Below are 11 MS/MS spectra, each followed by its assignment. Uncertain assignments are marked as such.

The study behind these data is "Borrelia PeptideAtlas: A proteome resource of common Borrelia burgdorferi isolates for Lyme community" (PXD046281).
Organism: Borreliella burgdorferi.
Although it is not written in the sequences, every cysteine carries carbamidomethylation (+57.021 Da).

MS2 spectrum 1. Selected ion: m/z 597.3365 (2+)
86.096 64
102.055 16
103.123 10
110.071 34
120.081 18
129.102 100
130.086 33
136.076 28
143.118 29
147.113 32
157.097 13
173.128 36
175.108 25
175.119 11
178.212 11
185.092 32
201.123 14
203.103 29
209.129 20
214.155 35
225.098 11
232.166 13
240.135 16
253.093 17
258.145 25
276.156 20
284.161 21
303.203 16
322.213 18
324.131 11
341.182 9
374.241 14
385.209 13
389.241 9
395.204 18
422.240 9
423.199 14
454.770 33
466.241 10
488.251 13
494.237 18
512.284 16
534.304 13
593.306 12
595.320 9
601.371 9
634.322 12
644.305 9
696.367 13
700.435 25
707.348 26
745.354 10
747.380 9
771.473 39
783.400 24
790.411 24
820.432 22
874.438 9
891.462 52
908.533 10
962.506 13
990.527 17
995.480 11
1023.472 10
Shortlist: no peptide assigned

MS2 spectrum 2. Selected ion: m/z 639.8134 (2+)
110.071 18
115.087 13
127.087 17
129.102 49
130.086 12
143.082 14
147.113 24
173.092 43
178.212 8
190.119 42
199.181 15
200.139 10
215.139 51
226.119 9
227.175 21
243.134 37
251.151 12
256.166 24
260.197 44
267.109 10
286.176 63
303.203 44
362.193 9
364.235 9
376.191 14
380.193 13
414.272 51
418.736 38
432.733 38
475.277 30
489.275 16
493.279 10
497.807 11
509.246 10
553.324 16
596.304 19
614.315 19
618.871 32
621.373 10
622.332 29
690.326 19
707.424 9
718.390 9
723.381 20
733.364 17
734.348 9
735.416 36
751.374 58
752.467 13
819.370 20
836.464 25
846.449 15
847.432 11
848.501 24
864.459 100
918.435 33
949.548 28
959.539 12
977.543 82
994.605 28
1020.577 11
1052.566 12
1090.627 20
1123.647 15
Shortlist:
  QIDKHLEST(+79.97)K [0.85]
  QIDKHLES(+79.97)TK [0.10]
Fragment matches under the best match:
110.071 18 immonium H
115.087 13 none
127.087 17 none
129.102 49 y1-H2O
130.086 12 y1-NH3
143.082 14 none
147.113 24 y1
173.092 43 none
178.212 8 none
190.119 42 none
199.181 15 none
200.139 10 none
215.139 51 none
226.119 9 none
227.175 21 none
243.134 37 none
251.151 12 none
256.166 24 none
260.197 44 none
267.109 10 none
286.176 63 none
303.203 44 none
362.193 9 none
364.235 9 none
376.191 14 none
380.193 13 none
414.272 51 none
418.736 38 none
432.733 38 b7++
475.277 30 none
489.275 16 none
493.279 10 none
497.807 11 none
509.246 10 none
553.324 16 none
596.304 19 none
614.315 19 none
618.871 32 none
621.373 10 none
622.332 29 b5
690.326 19 none
707.424 9 a6
718.390 9 b6-NH3
723.381 20 none
733.364 17 none
734.348 9 none
735.416 36 b6
751.374 58 none
752.467 13 none
819.370 20 none
836.464 25 a7
846.449 15 b7-H2O
847.432 11 b7-NH3
848.501 24 none
864.459 100 b7
918.435 33 none
949.548 28 none
959.539 12 none
977.543 82 none
994.605 28 none
1020.577 11 none
1052.566 12 y9-H3PO4
1090.627 20 none
1123.647 15 none

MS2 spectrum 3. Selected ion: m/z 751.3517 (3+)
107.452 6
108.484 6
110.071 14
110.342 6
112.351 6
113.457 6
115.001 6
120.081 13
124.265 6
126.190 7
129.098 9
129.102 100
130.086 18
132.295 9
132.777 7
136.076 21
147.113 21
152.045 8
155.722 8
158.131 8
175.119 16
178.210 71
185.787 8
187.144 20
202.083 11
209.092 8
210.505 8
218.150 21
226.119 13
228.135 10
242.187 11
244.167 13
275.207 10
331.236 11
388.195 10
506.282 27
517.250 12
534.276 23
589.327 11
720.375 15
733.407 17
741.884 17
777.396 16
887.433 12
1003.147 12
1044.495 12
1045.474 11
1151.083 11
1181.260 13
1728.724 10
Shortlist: no peptide assigned

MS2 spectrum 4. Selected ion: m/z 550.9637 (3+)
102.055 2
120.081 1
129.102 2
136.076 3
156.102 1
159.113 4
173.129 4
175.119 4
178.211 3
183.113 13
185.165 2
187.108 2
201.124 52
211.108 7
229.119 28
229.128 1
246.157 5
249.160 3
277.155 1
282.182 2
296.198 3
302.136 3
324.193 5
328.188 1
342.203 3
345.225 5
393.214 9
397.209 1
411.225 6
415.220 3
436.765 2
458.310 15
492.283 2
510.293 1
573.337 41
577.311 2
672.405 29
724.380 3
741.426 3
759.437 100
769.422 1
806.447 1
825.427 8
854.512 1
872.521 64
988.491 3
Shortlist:
  S(+79.97)LAALEILSIVDVAR with an M+1 precursor [0.95]
Fragment matches:
102.055 2 immonium E
120.081 1 none
129.102 2 none
136.076 3 none
156.102 1 none
159.113 4 none
173.129 4 LS-CO internal
175.119 4 y1
178.211 3 none
183.113 13 b2-H3PO4
185.165 2 none
187.108 2 none
201.124 52 LS internal
211.108 7 none
229.119 28 none
229.128 1 y2-NH3
246.157 5 y2
249.160 3 none
277.155 1 none
282.182 2 none
296.198 3 none
302.136 3 none
324.193 5 none
328.188 1 IVD internal
342.203 3 none
345.225 5 y3
393.214 9 none
397.209 1 none
411.225 6 none
415.220 3 SIVD internal
436.765 2 y8++
458.310 15 none
492.283 2 none
510.293 1 none
573.337 41 none
577.311 2 none
672.405 29 y6
724.380 3 none
741.426 3 y7-H2O
759.437 100 y7
769.422 1 none
806.447 1 none
825.427 8 none
854.512 1 y8-H2O
872.521 64 y8
988.491 3 none

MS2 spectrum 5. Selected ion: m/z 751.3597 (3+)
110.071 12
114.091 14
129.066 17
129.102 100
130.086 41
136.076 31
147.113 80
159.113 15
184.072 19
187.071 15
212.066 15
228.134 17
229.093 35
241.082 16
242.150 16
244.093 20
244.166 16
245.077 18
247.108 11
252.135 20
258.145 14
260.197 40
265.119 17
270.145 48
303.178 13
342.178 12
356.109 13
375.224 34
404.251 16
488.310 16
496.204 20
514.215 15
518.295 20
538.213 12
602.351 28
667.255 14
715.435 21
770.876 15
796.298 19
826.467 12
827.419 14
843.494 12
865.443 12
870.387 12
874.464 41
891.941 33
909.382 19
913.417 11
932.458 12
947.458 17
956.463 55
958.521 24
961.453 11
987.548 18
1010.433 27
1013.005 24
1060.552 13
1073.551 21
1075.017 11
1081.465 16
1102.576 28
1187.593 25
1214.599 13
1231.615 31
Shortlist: not identified

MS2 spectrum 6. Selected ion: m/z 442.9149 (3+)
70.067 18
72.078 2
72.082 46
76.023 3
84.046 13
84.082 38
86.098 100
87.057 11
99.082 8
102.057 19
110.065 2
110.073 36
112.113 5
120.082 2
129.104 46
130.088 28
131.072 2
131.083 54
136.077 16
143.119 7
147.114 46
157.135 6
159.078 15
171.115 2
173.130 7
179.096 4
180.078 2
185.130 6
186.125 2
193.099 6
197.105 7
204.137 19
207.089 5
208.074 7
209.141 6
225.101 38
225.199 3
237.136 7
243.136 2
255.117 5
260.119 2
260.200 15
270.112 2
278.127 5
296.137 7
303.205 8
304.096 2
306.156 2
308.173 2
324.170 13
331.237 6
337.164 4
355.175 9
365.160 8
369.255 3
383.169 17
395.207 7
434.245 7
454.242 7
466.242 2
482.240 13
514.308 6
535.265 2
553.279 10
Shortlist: unidentified

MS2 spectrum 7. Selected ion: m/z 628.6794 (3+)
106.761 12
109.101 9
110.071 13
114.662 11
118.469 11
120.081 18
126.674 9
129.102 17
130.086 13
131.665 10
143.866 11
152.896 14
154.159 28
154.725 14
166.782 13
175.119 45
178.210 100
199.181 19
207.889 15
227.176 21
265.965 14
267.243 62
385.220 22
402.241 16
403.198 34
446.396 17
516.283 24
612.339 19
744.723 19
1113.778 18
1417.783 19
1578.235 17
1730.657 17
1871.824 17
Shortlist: no confident match

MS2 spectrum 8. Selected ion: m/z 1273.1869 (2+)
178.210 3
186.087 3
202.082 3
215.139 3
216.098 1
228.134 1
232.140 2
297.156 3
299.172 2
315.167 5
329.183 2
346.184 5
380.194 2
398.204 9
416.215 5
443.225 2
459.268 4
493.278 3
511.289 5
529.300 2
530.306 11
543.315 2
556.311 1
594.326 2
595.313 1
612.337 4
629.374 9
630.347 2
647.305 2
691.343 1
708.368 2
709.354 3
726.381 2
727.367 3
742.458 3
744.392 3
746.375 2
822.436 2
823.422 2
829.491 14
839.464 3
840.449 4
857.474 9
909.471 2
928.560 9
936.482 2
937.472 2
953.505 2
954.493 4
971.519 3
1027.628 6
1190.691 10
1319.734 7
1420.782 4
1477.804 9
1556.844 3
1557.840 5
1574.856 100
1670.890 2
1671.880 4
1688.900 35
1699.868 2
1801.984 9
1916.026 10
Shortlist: no peptide assigned

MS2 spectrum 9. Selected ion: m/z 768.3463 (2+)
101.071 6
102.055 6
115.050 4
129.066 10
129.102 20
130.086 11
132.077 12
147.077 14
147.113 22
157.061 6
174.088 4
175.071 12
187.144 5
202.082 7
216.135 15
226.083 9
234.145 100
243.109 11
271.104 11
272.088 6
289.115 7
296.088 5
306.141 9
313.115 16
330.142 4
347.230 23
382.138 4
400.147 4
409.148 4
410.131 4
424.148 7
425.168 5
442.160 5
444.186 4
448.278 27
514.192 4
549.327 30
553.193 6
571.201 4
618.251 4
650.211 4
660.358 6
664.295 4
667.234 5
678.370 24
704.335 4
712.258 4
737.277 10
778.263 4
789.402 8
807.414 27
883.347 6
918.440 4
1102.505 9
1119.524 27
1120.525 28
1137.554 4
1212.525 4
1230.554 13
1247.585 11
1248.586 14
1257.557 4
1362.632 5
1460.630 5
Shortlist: no confident match

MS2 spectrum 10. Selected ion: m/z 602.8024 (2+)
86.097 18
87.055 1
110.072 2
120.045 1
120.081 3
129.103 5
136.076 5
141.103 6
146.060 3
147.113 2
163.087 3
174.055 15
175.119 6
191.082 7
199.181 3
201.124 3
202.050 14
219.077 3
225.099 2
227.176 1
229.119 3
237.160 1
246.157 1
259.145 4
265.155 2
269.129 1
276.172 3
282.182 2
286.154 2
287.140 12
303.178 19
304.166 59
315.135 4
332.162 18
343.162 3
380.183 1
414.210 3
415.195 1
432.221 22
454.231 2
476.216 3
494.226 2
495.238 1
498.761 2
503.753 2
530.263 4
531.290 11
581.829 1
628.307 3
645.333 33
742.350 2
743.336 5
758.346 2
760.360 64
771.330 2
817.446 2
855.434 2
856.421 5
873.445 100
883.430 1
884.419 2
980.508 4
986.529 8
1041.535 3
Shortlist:
  AM(+15.99)LLY(+79.97)IEKK [0.98]
Fragment matches:
86.097 18 immonium L/I
87.055 1 none
110.072 2 none
120.045 1 none
120.081 3 none
129.103 5 y1-H2O
136.076 5 immonium Y
141.103 6 none
146.060 3 none
147.113 2 y1
163.087 3 none
174.055 15 none
175.119 6 none
191.082 7 a2
199.181 3 LL-CO internal
201.124 3 none
202.050 14 none
219.077 3 b2
225.099 2 none
227.176 1 LL internal
229.119 3 none
237.160 1 none
246.157 1 none
259.145 4 none
265.155 2 none
269.129 1 none
276.172 3 none
282.182 2 none
286.154 2 none
287.140 12 none
303.178 19 none
304.166 59 a3
315.135 4 none
332.162 18 b3
343.162 3 none
380.183 1 none
414.210 3 none
415.195 1 none
432.221 22 none
454.231 2 none
476.216 3 none
494.226 2 none
495.238 1 none
498.761 2 none
503.753 2 none
530.263 4 none
531.290 11 none
581.829 1 none
628.307 3 none
645.333 33 none
742.350 2 y5-H2O
743.336 5 y5-NH3
758.346 2 none
760.360 64 y5
771.330 2 none
817.446 2 none
855.434 2 y6-H2O
856.421 5 y6-NH3
873.445 100 y6
883.430 1 none
884.419 2 none
980.508 4 none
986.529 8 y7
1041.535 3 none

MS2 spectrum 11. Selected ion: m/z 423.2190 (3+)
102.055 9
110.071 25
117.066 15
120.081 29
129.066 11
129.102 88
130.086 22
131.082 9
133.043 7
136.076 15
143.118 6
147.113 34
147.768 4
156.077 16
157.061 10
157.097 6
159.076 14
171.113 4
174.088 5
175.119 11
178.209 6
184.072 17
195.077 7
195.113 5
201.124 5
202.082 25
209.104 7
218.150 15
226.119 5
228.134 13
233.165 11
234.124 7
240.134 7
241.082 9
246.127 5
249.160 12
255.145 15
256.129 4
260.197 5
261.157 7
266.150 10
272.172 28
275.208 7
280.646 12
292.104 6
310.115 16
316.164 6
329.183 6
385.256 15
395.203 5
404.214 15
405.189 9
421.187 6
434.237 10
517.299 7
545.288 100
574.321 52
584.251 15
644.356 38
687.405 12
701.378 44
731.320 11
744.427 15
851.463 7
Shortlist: unknown